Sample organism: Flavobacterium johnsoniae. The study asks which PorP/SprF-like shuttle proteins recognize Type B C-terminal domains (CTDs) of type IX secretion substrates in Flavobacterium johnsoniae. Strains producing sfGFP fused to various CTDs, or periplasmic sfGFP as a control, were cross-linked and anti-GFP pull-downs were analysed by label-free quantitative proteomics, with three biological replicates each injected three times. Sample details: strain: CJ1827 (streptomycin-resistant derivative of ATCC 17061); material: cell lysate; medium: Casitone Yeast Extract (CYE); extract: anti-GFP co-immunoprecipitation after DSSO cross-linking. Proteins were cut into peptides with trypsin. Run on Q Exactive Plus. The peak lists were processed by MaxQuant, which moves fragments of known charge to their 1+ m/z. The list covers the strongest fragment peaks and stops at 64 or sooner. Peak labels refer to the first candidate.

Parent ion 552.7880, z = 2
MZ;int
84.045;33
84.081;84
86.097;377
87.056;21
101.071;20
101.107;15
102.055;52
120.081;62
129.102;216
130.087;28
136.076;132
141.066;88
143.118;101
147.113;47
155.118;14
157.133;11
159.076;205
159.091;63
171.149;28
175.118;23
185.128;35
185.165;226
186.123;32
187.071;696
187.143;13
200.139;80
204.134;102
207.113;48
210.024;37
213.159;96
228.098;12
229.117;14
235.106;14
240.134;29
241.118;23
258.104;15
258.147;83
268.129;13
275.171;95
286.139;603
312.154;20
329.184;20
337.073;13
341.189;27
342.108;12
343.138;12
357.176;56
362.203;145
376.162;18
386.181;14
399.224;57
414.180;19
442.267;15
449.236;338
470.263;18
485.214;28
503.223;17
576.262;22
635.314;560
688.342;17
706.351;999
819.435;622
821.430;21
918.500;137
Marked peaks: {"y1": 147.113, "y2": 204.134, "y3": 275.171, "y4": 362.203, "y5": 449.236, "y6": 635.314, "y7": 706.351, "y8": 819.435, "y9": 918.500, "b2": 187.071, "b3": 286.139, "b4": 399.224, "b5": 470.263, "y1-18": 129.102, "y1-17": 130.087, "y2-18": 186.123, "y7-18": 688.342, "b3-18": 268.129, "a2": 159.076, "a3": 258.147, "a5": 442.267, "int. IA-28": 157.133, "int. IA": 185.128, "int. VI-28": 185.165, "int. VI": 213.159, "int. EV": 229.117, "immonium E-18": 84.045, "immonium K-17": 84.081, "immonium L/I": 86.097, "immonium K": 101.107, "immonium E": 102.055, "immonium W": 159.091}
Proposed peptide: GEVIAWSSAGK
How sure: firm
Close rivals: none
Molecular formula: C49H77N13O16 | Share of listed intensity explained: 85% | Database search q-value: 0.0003 | Protein match: Small ribosomal subunit protein uS11 (rpsK, A5FN17) | Neutral mass: 1103.561 Da | Stretches of unproven order: G1-E2